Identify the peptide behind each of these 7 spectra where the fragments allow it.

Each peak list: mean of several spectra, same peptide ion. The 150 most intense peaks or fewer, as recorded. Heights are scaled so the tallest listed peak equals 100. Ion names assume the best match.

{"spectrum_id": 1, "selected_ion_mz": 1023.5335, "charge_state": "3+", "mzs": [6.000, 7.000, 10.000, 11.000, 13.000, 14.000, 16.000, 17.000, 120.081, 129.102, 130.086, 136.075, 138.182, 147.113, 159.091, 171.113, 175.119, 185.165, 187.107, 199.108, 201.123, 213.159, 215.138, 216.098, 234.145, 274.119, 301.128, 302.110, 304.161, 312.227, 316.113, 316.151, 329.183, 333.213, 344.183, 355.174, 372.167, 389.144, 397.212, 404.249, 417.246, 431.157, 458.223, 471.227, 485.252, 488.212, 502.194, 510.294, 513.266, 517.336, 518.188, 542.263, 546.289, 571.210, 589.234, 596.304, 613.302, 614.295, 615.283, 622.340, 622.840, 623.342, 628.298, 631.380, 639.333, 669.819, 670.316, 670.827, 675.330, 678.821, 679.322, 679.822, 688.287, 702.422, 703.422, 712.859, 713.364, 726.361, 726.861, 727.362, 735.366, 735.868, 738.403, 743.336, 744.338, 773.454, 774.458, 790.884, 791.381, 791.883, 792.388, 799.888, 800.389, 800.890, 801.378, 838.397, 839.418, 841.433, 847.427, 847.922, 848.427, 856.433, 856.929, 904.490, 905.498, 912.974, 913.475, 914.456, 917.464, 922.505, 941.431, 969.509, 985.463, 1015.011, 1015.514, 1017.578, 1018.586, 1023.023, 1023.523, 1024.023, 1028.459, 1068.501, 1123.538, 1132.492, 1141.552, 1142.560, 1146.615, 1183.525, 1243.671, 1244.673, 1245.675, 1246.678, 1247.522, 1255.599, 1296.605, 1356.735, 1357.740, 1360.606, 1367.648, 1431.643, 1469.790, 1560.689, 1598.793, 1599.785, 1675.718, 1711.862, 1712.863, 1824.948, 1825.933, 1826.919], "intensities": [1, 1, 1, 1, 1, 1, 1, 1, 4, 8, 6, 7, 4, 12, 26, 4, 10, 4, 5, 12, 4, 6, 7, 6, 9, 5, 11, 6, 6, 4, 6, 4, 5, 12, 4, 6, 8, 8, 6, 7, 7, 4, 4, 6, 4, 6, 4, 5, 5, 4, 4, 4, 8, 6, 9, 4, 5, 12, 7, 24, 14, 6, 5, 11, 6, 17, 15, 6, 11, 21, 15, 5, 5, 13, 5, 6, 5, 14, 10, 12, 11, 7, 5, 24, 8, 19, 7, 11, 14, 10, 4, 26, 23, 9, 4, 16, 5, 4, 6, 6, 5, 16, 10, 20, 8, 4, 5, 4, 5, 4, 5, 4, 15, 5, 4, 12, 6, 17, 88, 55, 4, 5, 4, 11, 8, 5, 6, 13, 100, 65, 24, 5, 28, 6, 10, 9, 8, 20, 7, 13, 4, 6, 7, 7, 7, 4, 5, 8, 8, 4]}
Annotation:
y1-H2O: 129.102
y1-NH3: 130.086
imm(Y): 136.075
y1: 147.113
int(MAA): 274.119
b2: 301.128
int(SLN(+0.98)): 316.151
y3: 333.213
int(TLE): 344.183
b3: 372.167
y4: 404.249
b8^2: 471.227
b4: 485.252
y5: 517.336
int(PELMA): 542.263
int(PELMAA): 613.302
b5: 614.295
y12^2: 622.340
y12^2 M+1: 622.840
y12^2 M+2: 623.342
y6: 631.380
y7: 702.422
y7 M+1: 703.422
b6: 743.336
b6 M+1: 744.338
y8: 773.454
y8 M+1: 774.458
b14-H2O^2: 791.381
b14-H2O^2 M+1: 791.883
b14-H2O^2 M+2: 792.388
y9: 904.490
y9 M+1: 905.498
b16^2: 913.475
b8: 941.431
y10: 1017.578
y10 M+1: 1018.586
parent^3: 1023.523
b9: 1028.459
b10-H2O: 1123.538
b10: 1141.552
b10 M+1: 1142.560
y11: 1146.615
y12: 1243.671
y12 M+1: 1244.673
y12 M+2: 1245.675
y12 M+3: 1246.678
y13: 1356.735
y13 M+1: 1357.740
Rank 1: YHALEEPTSLN(+0.98)TLELLPELMAANIASVK
Assignment confidence: 99%
Molecular formula: C137H222N32O45S
Protein match: Ubiquinone biosynthesis protein UbiU (ubiU, P45527)
Taxon: Escherichia coli

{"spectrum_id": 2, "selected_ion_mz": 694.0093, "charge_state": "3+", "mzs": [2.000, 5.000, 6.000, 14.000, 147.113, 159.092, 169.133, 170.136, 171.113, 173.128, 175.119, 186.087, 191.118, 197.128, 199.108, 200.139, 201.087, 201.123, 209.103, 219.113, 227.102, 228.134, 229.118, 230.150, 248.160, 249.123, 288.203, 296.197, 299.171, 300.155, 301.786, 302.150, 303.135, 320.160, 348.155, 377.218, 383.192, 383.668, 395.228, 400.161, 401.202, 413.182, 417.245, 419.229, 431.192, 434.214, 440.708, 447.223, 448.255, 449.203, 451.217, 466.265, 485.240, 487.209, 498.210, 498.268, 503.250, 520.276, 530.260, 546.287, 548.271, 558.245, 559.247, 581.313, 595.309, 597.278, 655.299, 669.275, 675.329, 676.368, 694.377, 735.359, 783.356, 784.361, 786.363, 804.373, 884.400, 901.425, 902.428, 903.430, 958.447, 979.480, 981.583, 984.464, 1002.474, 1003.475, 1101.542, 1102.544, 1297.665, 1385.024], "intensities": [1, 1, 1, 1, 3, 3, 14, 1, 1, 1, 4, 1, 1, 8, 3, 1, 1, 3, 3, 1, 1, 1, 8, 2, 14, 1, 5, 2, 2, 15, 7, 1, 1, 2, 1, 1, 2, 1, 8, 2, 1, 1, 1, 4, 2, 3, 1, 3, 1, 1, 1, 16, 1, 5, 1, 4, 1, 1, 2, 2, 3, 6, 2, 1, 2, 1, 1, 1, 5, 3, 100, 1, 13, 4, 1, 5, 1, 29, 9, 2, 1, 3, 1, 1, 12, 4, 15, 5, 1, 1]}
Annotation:
imm(W): 159.092
int(PV-CO): 169.133
int(PV-CO) M+1: 170.136
int(TP-CO): 171.113
int(VT-CO): 173.128
y1: 175.119
int(PV): 197.128
int(TP): 199.108
int(VT): 201.123
int(HA): 209.103
int(PE): 227.102
y2: 288.203
int(PVV): 296.197
b6-NH3^2: 383.668
y3: 417.245
int(HAPQ): 434.214
b7^2: 440.708
y7^2: 451.217
b3: 487.209
y4: 546.287
b4: 558.245
b4 M+1: 559.247
b5: 655.299
y5: 675.329
b6: 783.356
b6 M+1: 784.361
y6-H2O: 786.363
y6: 804.373
y7-NH3: 884.400
y7: 901.425
y7 M+1: 902.428
y7 M+2: 903.430
b8: 979.480
y8-H2O: 984.464
y8: 1002.474
y8 M+1: 1003.475
y9: 1101.542
y9 M+1: 1102.544
y11: 1297.665
Rank 1: WYHAPQPVVTPEEEELR
Assignment confidence: 99%
Molecular formula: C95H138N24O29
Protein match: Pyruvate dehydrogenase [ubiquinone] (poxB, P07003)
Taxon: Escherichia coli

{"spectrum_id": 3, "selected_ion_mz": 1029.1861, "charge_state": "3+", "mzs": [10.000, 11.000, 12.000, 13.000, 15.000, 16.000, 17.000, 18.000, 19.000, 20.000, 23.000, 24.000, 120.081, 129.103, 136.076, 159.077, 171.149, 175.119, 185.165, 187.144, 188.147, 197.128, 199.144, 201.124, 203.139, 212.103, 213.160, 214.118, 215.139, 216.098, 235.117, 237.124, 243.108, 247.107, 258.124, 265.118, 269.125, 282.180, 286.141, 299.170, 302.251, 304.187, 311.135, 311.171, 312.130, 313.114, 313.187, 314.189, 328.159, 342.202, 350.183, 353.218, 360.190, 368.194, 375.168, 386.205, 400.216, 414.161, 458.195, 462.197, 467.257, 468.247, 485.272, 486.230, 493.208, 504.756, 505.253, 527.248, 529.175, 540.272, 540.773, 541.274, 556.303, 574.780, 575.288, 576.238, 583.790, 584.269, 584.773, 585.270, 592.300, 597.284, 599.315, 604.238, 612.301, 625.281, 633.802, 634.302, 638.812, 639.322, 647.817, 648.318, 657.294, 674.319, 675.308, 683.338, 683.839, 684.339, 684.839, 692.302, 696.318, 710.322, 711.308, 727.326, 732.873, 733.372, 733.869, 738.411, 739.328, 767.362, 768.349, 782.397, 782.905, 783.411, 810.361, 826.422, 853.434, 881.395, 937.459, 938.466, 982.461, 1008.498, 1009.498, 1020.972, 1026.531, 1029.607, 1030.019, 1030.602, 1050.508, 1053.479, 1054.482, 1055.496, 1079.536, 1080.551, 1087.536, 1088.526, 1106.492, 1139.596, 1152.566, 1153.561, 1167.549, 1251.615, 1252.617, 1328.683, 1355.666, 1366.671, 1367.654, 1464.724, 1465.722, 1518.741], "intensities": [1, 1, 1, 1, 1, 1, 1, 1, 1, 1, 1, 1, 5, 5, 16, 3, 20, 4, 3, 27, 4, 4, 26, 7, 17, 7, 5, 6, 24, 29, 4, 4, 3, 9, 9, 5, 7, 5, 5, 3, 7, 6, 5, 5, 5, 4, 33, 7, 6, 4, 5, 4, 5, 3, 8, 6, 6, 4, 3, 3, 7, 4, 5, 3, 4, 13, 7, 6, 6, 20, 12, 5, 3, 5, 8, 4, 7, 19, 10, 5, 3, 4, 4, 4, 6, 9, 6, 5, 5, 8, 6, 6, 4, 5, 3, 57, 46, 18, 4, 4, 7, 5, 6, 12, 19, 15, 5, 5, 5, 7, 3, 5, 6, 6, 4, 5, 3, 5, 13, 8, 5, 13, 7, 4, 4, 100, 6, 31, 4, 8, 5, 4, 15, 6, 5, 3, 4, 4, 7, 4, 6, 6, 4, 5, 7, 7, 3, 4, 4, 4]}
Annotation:
imm(Y): 136.076
a2: 171.149
b2: 199.144
y2: 203.139
int(PIA): 282.180
int(QAV): 299.170
y3: 304.187
int(VNP): 311.171
b3: 313.187
b3 M+1: 314.189
int(QAQ): 328.159
int(PIAA): 353.218
int(SQAV): 386.205
int(LSQA): 400.216
int(NPSD): 414.161
int(QNSQ): 458.195
int(NSQY): 493.208
b6: 612.301
int(PSDDPI): 625.281
b7: 727.326
b9: 937.459
b9 M+1: 938.466
b10: 1008.498
b10 M+1: 1009.498
b11: 1079.536
b11 M+1: 1080.551
b15: 1464.724
b15 M+1: 1465.722
Rank 1: VVNPSDDPIAASQAVVLSQAQAQNSQYTLA
Assignment confidence: 90%
Molecular formula: C132H213N37O48
Protein match: Flagellar hook-associated protein 3 (flgL, P29744)
Taxon: Escherichia coli

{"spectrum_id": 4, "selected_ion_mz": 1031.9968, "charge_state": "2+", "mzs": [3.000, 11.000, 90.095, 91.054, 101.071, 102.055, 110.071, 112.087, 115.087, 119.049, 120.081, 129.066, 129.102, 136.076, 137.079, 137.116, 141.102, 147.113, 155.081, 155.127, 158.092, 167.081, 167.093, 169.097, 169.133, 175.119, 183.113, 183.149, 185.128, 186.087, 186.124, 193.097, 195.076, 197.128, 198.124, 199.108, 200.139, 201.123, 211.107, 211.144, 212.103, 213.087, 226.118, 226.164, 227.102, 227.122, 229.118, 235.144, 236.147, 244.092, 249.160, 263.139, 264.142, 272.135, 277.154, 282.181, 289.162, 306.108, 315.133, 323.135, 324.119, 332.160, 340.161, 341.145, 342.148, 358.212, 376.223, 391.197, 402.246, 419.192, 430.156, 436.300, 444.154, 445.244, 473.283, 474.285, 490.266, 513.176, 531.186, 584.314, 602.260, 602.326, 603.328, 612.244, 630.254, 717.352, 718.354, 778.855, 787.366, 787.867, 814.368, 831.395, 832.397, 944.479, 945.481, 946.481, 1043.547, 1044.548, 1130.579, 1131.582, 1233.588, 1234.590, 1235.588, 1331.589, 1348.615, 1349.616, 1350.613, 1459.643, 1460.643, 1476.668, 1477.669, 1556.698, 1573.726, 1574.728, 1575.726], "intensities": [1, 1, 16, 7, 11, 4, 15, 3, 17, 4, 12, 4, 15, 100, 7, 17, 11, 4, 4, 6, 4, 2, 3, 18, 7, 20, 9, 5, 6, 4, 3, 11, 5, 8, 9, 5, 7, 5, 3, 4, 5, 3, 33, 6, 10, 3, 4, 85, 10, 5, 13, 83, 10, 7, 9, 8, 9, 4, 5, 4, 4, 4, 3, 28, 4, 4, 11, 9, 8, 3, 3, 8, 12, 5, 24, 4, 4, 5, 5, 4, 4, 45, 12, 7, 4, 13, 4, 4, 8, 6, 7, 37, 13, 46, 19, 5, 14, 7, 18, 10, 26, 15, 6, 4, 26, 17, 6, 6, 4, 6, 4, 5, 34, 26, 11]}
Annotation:
imm(Q): 101.071
imm(E): 102.055
imm(R-NH3): 112.087
imm(Y): 136.076
imm(Y) M+1: 137.079
y1-NH3: 158.092
y1: 175.119
int(AL): 185.128
int(PQ-CO): 198.124
int(NP): 212.103
int(PQ): 226.118
int(PQ) M+1: 227.122
a2: 235.144
a2 M+1: 236.147
int(QD): 244.092
int(YL-CO): 249.160
b2: 263.139
b2 M+1: 264.142
y2-NH3: 272.135
int(YL): 277.154
y2: 289.162
int(NPQ): 340.161
int(PQD): 341.145
int(PQD) M+1: 342.148
b3-H2O: 358.212
b3: 376.223
int(YLN): 391.197
y3: 402.246
int(NDEA): 430.156
int(PQDC): 444.154
y4: 473.283
y4 M+1: 474.285
b4: 490.266
int(PQDCS): 531.186
y5-H2O: 584.314
y5: 602.326
y5 M+1: 603.328
int(PQDCSV): 630.254
y6: 717.352
y6 M+1: 718.354
y14-NH3^2: 778.855
y14^2: 787.366
y14^2 M+1: 787.867
y7-NH3: 814.368
y7: 831.395
y7 M+1: 832.397
y8: 944.479
y8 M+1: 945.481
y8 M+2: 946.481
y9: 1043.547
y9 M+1: 1044.548
y10: 1130.579
y10 M+1: 1131.582
y11: 1233.588
y11 M+1: 1234.590
y11 M+2: 1235.588
y12-NH3: 1331.589
y12: 1348.615
y12 M+1: 1349.616
y12 M+2: 1350.613
y13-NH3: 1459.643
y13-NH3 M+1: 1460.643
y13: 1476.668
y13 M+1: 1477.669
y14-NH3: 1556.698
y14: 1573.726
y14 M+1: 1574.728
y14 M+2: 1575.726
Rank 1: VYLNPQDCSVINDEALNR
Assignment confidence: 99%
Molecular formula: C87H139N25O31S
Protein match: Putative glucose-6-phosphate 1-epimerase (yeaD, P39173)
Taxon: Escherichia coli

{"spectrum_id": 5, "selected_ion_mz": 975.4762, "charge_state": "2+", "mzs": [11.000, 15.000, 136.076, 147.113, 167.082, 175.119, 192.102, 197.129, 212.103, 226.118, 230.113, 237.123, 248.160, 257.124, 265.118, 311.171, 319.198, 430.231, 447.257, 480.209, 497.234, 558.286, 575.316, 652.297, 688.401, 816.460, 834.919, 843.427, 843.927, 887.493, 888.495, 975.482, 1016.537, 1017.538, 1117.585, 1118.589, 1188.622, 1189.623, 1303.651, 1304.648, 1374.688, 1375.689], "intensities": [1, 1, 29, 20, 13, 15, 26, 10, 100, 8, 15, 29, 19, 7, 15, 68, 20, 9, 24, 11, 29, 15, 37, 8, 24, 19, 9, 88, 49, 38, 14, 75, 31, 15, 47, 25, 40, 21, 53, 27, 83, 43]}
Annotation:
imm(Y): 136.076
y1: 147.113
a2: 237.123
y2: 248.160
int(QQ): 257.124
b2: 265.118
y3: 319.198
y4-NH3: 430.231
y4: 447.257
y5-NH3: 558.286
y5: 575.316
y6: 688.401
y7: 816.460
y16^2: 843.427
y16^2 M+1: 843.927
y8: 887.493
y8 M+1: 888.495
parent^2: 975.482
y9: 1016.537
y9 M+1: 1017.538
y10: 1117.585
y10 M+1: 1118.589
y11: 1188.622
y11 M+1: 1189.623
y12: 1303.651
y12 M+1: 1304.648
y13: 1374.688
y13 M+1: 1375.689
Rank 1: YTPN(+0.98)VADATEAQIQQATK
Assignment confidence: 99%
Molecular formula: C83H132N22O32
Protein match: Cytochrome bd-I ubiquinol oxidase subunit 1 (cydA, P0ABJ9)
Taxon: Escherichia coli

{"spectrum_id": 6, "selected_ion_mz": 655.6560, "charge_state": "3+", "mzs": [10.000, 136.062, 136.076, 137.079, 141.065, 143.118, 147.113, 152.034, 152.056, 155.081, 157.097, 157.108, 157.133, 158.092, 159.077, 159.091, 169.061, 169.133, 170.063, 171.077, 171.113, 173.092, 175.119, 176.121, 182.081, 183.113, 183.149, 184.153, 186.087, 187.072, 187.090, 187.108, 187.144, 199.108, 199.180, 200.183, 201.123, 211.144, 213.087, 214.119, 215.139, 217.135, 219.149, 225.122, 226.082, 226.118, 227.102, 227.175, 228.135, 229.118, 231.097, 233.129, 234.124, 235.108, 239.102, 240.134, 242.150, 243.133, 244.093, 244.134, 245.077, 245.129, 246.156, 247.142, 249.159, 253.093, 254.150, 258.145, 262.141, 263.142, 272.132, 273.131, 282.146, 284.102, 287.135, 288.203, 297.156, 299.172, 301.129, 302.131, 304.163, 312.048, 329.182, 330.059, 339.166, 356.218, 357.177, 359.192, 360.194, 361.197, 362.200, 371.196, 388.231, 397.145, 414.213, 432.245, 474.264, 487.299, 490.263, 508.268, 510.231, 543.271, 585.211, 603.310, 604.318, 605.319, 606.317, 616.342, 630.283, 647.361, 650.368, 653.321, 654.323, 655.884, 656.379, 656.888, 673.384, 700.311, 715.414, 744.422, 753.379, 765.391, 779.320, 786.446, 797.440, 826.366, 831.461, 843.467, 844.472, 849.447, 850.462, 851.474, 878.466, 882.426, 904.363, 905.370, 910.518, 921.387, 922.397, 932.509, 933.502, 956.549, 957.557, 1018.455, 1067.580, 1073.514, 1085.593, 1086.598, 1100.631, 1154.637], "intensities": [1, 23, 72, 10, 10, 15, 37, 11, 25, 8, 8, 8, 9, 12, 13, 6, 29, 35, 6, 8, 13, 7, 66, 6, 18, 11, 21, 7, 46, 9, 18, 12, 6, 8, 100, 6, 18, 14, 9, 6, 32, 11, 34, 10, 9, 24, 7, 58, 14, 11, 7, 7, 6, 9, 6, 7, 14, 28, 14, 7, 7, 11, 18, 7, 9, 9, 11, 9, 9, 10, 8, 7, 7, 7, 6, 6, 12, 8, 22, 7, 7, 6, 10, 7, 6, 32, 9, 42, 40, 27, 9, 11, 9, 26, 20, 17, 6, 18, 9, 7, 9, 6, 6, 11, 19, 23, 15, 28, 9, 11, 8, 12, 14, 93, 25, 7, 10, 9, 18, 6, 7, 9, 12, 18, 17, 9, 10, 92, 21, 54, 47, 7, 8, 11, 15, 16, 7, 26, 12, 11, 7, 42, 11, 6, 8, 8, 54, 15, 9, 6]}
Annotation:
imm(Y): 136.076
imm(Y) M+1: 137.079
y1-H2O: 157.108
y1-NH3: 158.092
y1: 175.119
y1 M+1: 176.121
a2: 273.131
y2-NH3: 287.135
b2: 301.129
b2 M+1: 302.131
y2: 304.163
b3: 414.213
y4: 490.263
b5: 630.283
y5: 653.321
y7: 849.447
y7 M+1: 850.462
y7 M+2: 851.474
b7: 904.363
b7 M+1: 905.370
Rank 1: YHLTDC(+57.02)NIVPVYSVER
Assignment confidence: 99%
Molecular formula: C87H133N23O27S

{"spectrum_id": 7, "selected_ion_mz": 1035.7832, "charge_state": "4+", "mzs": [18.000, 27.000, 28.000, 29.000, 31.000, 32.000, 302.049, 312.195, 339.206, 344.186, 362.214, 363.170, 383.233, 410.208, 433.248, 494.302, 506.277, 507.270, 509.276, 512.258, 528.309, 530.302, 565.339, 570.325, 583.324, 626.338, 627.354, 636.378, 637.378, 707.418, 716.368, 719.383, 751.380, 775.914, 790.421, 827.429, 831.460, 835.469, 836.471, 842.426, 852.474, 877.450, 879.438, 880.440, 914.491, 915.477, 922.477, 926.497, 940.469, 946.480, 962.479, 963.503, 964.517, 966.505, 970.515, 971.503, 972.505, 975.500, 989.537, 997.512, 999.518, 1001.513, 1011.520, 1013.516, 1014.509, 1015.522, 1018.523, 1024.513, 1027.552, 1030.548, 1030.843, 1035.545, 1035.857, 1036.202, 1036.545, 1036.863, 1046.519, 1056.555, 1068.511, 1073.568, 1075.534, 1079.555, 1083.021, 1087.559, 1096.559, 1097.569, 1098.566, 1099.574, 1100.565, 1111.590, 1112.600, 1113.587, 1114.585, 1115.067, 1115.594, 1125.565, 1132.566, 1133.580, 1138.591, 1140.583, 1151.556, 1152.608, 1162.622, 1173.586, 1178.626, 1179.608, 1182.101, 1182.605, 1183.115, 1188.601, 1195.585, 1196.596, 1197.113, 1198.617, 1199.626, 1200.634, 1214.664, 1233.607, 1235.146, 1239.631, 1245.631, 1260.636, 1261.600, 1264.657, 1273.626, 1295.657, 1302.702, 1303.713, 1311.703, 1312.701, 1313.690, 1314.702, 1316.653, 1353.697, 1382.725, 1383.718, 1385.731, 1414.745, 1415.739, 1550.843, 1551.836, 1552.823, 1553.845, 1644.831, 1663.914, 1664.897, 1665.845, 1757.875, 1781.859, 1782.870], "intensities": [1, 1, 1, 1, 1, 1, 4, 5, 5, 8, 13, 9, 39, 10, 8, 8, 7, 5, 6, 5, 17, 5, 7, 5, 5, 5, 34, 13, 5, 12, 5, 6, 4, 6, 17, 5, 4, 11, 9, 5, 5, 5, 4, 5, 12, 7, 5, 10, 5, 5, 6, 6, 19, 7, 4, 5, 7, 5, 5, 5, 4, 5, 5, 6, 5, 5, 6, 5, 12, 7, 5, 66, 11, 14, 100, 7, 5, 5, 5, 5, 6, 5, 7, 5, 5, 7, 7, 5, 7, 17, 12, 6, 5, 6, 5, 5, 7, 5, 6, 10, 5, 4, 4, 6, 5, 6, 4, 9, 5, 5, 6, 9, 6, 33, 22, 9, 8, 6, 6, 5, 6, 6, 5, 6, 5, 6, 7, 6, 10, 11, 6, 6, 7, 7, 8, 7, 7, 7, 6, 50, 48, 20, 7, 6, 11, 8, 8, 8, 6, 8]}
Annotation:
b3: 362.214
int(YAQ): 363.170
b4: 433.248
y4: 494.302
y5: 565.339
y6: 636.378
y6 M+1: 637.378
y7: 707.418
b7: 719.383
y15^2: 775.914
y8: 835.469
y8 M+1: 836.471
y9-H2O: 946.480
y9: 964.517
y10: 1111.590
y10 M+1: 1112.600
y10 M+2: 1113.587
y10 M+3: 1114.585
b23-H2O^2: 1173.586
b23^2: 1182.605
b23^2 M+1: 1183.115
y11: 1198.617
y11 M+1: 1199.626
y11 M+2: 1200.634
b25^2: 1295.657
y12: 1311.703
y12 M+1: 1312.701
y12 M+2: 1313.690
y38^3: 1314.702
y13: 1382.725
y13 M+1: 1383.718
y15: 1550.843
y15 M+1: 1551.836
y15 M+2: 1552.823
y15 M+3: 1553.845
b32-NH3^2: 1644.831
y16: 1663.914
y16 M+1: 1664.897
Rank 1: VVYAQSALGAYSSMHNIN(+0.98)ADKAAILPAAISFEQAAASFLK
Assignment confidence: 45%
Other contenders: VVYAQSALGAYSSMHN(+0.98)INADKAAILPAAISFEQAAASFLK, probability 45%
Too few site-determining ions to place the modification firmly.

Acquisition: Sample: Escherichia coli. The peptide ions were fragmented by HCD.